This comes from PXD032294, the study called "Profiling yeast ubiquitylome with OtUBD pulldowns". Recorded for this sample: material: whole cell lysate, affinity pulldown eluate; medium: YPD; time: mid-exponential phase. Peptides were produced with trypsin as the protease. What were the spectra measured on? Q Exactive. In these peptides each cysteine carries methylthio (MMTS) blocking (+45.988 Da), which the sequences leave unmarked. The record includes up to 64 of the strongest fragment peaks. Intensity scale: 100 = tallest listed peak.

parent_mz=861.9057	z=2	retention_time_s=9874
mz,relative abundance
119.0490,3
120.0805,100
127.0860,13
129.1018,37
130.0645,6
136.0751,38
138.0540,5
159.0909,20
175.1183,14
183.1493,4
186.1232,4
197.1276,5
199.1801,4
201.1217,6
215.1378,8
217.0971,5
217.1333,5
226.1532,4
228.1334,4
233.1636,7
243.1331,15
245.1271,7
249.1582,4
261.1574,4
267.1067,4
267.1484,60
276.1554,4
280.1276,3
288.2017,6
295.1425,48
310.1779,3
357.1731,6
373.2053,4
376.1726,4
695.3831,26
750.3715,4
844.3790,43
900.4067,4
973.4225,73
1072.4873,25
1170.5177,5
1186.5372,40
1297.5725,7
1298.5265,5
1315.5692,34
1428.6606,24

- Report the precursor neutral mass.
  Using (m/z − 1.00728) × 2, the mass is 1721.797 Da.

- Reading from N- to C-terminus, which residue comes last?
  Arginine, i.e. R.

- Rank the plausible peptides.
  * FFLENVECPFYLR (99%)

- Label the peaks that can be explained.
  y(1) 175.1183
y(2) 288.2017
y(5) 695.3831
y(6) 844.3790
y(7) 973.4225
y(8) 1072.4873
y(9) 1186.5372
y(10) 1315.5692
y(11) 1428.6606
b(2) 295.1425
b(6) 750.3715
y(10)-18 1297.5725
a(2) 267.1484
internal LE-28 215.1378
internal PF-28 217.1333
internal FL-28 233.1636
internal LE 243.1331
internal PF 245.1271
internal FL 261.1574
internal LEN 357.1731
imm(F) 120.0805
imm(Y) 136.0751

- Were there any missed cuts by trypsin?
  There are none.

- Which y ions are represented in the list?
  y1, y2, y5, y6, y7, y8, y9, y10 and y11.